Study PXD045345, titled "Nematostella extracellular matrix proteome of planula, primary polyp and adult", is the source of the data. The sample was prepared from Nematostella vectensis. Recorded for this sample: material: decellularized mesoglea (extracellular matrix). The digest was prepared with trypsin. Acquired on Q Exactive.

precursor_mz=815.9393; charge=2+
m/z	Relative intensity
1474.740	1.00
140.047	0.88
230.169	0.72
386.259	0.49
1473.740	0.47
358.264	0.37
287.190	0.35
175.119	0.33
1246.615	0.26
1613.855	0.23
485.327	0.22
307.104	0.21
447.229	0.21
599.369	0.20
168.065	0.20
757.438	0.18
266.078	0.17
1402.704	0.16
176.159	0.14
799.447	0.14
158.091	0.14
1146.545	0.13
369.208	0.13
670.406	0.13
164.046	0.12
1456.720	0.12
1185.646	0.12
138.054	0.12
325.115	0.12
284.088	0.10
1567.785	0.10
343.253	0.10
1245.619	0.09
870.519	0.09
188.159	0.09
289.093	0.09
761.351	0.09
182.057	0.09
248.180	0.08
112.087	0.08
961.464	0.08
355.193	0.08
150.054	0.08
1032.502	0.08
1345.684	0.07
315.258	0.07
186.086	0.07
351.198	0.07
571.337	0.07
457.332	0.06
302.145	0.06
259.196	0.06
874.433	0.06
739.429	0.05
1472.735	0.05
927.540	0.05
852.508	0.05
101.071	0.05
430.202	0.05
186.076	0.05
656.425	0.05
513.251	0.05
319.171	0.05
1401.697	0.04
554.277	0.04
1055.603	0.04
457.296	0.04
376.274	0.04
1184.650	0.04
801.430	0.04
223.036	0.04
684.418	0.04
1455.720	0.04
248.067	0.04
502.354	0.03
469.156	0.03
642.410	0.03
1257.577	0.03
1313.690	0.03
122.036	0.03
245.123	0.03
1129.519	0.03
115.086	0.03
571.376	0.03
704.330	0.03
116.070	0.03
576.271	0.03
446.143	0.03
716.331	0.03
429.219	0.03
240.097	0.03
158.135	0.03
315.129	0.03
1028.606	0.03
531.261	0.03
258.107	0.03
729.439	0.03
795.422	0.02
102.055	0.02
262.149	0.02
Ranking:
* [+229.1629]-GVVNASLGQEQGSR, confident
Modifications: a TMT 6/10/11-plex tag on the N-terminus; Chemical formula: C64[13C]4H116N21[15N]O24; Monoisotopic mass: 1629.8637 Da; Precursor error: +0.2 ppm; Share of listed intensity explained: 42%; Bond coverage: 13 of 13; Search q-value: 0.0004; Protein match: Intraflagellar transport protein 56 (NEMVEDRAFT_v1g141906, A7T1L6); Location: 25-38; Measured neutral mass: 1629.864 Da; Stretches of unproven order: none
Marked peaks:
  175.119 y1
  262.149 y2
  319.171 y3
  447.229 y4
  576.271 y5
  704.330 y6
  761.351 y7
  874.433 y8
  961.464 y9
  1032.502 y10
  1146.545 y11
  1245.619 y12
  287.190 b1
  386.259 b2
  485.327 b3
  599.369 b4
  670.406 b5
  757.438 b6
  870.519 b7
  927.540 b8
  1055.603 b9
  1184.650 b10
  158.091 y1-NH3
  245.123 y2-NH3
  302.145 y3-NH3
  429.219 y4-H2O
  430.202 y4-NH3
  1129.519 y11-NH3
  739.429 b6-H2O
  852.508 b7-H2O
  259.196 a1
  358.264 a2
  457.332 a3
  571.376 a4
  642.410 a5
  729.439 a6
  315.129 int. GQE
  101.071 immonium Q
  102.055 immonium E
  112.087 immonium R-NH3
  230.169 tag ion